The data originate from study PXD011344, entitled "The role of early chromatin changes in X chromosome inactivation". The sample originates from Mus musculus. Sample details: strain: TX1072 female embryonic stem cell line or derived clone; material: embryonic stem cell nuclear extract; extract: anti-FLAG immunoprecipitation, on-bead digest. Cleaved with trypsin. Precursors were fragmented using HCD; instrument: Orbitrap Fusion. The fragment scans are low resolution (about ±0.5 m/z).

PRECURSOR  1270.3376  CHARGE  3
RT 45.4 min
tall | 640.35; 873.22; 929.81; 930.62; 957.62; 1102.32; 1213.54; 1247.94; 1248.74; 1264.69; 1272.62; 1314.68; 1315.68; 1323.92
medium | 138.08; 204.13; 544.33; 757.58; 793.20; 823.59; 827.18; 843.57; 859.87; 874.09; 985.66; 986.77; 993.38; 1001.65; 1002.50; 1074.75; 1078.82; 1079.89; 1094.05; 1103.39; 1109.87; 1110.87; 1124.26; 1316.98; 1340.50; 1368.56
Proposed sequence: GDGLVAPRPGSVAHPPHVIPNSPPSTPVPHSLPPSPSR isolated at M+1
Certainty: 0.25
Alternatives: GDGLVAPRPGSVAHPPHVIPN(deam)SPPSTPVPHSLPPSPSR - 0.20
The extra dalton could be deamidation or an isotope peak.
Observed mass: 3807.991 Da (M+1 peak)
Marked peaks (first sequence):
640.35  y6
823.59  b17²⁺
827.18  y16²⁺
873.22  b18²⁺
929.81  b19²⁺
1074.75  y10
1078.82  b22²⁺
1247.94  y24²⁺
1314.68  b14
1315.68  b14 iso1